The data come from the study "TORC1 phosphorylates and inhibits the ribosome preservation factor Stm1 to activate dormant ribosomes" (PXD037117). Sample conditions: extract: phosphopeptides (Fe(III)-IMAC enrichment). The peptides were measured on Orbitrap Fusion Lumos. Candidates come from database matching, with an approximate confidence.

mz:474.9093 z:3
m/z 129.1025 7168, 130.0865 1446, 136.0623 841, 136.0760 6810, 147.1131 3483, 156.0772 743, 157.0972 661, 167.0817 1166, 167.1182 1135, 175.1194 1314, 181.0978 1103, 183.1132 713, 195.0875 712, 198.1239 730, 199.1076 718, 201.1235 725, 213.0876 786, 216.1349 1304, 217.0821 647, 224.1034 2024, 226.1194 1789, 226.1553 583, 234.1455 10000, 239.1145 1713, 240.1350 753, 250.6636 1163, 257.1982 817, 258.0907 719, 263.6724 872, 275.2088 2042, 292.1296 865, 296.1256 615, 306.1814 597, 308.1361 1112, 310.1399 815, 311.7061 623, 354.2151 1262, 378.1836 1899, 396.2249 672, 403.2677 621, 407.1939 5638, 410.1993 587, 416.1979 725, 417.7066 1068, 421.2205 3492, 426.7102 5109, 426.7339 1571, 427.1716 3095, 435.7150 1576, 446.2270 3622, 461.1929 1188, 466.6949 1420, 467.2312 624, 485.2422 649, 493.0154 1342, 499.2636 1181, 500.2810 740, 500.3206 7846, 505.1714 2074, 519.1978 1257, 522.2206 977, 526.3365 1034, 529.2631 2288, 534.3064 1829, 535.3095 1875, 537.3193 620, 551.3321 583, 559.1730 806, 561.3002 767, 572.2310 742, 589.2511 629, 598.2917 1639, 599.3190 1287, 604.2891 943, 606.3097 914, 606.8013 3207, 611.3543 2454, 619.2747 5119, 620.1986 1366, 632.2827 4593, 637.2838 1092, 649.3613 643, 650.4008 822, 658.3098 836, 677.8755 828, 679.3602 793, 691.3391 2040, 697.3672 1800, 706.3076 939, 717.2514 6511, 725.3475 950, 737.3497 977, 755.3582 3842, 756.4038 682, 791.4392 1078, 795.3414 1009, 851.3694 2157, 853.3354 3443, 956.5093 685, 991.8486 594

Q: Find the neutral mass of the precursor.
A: The calculation (m/z − 1.00728) × 3 returns 1421.706 Da.

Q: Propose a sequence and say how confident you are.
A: THS[Phospho]LLYQPQKK
Probability: 0.95
Close rivals: -

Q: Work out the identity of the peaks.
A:
y1-H2O	129.10
y1-NH3	130.09
imm(Y)	136.08
y1	147.11
b2	239.11
y4(2+)	250.66
y2-H2O	257.20
y2	275.21
y5-NH3(2+)	306.18
b3-H3PO4	308.14
internal PQK	354.22
y6(2+)	396.22
y3	403.27
b4-H3PO4	421.22
y4	500.32
b4	519.20
b5-H3PO4	534.31
a5	604.29
y5-NH3	611.35
b5	632.28
b6-H3PO4	697.37
y6	791.44
b6	795.34

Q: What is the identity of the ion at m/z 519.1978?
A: m/z: 519.1978 | Ion: b4 | Description: the first 4 residues (THSL), charge 1+